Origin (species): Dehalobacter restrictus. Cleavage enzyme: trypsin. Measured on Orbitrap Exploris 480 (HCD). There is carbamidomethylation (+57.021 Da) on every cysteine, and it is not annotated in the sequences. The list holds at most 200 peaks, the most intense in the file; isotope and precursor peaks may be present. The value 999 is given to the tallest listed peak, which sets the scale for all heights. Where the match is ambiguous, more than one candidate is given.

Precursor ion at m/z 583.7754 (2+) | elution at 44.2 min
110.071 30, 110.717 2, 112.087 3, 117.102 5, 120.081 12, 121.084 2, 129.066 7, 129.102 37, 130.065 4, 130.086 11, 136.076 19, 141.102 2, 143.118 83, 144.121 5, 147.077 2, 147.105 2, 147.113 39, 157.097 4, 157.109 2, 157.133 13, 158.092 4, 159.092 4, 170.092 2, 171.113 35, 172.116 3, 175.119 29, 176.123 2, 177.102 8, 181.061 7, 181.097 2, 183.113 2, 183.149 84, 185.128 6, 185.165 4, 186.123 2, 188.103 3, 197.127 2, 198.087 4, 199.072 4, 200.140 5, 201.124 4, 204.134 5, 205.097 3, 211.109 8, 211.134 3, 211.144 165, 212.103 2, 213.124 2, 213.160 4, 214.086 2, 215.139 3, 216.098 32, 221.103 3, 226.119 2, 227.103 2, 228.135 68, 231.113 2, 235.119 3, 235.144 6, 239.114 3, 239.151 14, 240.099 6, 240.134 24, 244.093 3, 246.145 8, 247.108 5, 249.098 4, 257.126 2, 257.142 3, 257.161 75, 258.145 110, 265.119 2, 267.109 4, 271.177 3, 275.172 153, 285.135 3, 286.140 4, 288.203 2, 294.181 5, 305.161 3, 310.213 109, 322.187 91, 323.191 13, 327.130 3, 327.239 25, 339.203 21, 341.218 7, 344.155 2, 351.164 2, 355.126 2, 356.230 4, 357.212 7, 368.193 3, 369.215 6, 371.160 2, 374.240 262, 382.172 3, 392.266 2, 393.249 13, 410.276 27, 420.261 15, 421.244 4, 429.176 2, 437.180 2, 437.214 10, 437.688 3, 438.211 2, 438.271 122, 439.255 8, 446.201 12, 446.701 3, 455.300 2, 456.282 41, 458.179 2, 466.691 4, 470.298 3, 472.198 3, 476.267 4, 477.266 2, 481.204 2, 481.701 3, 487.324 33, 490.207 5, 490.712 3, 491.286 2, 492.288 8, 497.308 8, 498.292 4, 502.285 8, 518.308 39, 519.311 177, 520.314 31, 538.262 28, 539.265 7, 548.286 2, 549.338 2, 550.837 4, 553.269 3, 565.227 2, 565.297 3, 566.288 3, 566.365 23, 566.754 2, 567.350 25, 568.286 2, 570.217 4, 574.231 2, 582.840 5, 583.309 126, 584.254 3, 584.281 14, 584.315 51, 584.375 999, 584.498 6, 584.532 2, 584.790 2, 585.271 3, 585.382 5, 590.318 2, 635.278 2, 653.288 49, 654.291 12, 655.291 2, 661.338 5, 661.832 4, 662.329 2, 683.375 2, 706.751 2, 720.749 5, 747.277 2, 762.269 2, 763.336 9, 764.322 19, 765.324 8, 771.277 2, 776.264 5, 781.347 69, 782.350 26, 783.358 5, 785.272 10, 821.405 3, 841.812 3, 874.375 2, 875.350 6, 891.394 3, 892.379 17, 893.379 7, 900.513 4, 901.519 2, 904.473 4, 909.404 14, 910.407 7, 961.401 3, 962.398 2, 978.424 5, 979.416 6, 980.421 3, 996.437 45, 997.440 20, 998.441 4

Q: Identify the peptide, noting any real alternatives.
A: {"GLSQQDTDFR": 0.99}

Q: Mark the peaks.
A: 175.12 [y1], 322.19 [y2], 437.21 [y3], 538.26 [y4], 653.29 [y5], 781.35 [y6], 909.40 [y7], 996.44 [y8], 171.11 [b2], 258.15 [b3], 157.11 [y1-H2O], 158.09 [y1-NH3], 305.16 [y2-NH3], 635.28 [y5-H2O], 763.34 [y6-H2O], 764.32 [y6-NH3], 382.17 [y6-H2O^2], 891.39 [y7-H2O], 892.38 [y7-NH3], 446.20 [y7-H2O^2], 978.42 [y8-H2O], 979.42 [y8-NH3], 490.21 [y8-NH3^2], 240.13 [b3-H2O], 368.19 [b4-H2O], 143.12 [a2], 344.16 [internal SQQ], 112.09 [immonium R-NH3], 120.08 [immonium F], 121.08 [immonium F isotope], 144.12 [a2 isotope], 172.12 [b2 isotope], 176.12 [y1 isotope], 323.19 [y2 isotope], 446.70 [y7-H2O^2 isotope], 490.71 [y8-NH3^2 isotope], 539.27 [y4 isotope], 654.29 [y5 isotope], 655.29 [y5 2nd isotope], 765.32 [y6-NH3 isotope], 782.35 [y6 isotope], 783.36 [y6 2nd isotope], 893.38 [y7-NH3 isotope], 910.41 [y7 isotope], 980.42 [y8-NH3 isotope], 997.44 [y8 isotope], 998.44 [y8 2nd isotope]

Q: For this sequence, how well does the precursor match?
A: Taking 583.7755 as the calculated m/z, the error equals -0.1 ppm.